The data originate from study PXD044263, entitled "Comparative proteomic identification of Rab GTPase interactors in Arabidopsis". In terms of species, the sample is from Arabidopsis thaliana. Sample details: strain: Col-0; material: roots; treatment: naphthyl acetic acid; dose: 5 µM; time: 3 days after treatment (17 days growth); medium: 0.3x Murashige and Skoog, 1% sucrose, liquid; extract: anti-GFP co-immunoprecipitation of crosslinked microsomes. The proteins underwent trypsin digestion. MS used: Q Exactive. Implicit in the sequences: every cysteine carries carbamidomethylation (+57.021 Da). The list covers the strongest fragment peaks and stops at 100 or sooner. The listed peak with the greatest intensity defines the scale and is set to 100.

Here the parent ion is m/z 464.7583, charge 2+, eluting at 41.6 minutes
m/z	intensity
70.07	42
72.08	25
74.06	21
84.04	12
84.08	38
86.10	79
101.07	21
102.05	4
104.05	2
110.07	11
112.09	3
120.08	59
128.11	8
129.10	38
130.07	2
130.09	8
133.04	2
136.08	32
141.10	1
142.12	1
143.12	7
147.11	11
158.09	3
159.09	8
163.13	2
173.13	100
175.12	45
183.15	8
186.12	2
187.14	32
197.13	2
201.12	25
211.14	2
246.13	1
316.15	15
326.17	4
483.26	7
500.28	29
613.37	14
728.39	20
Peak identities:
173.13,a2
86.10,immonium L/I
175.12,y1
70.07,immonium P
500.28,y4
72.08,immonium V
201.12,b2
74.06,a1
728.39,y6
316.15,b3
613.37,y5
183.15,internal IP-CO
483.26,y4-NH3
326.17,internal DIP
112.09,immonium R-NH3
158.09,y1-NH3
211.14,internal IP
Possible peptides:
  TVDIPLDR | firm, 98%
Molecular formula: C40H69N11O14
Theoretical neutral mass: 927.5025 Da
Mass error: -0.5 ppm
Cleavages seen: 4 of 7
Observed mass: 927.502 Da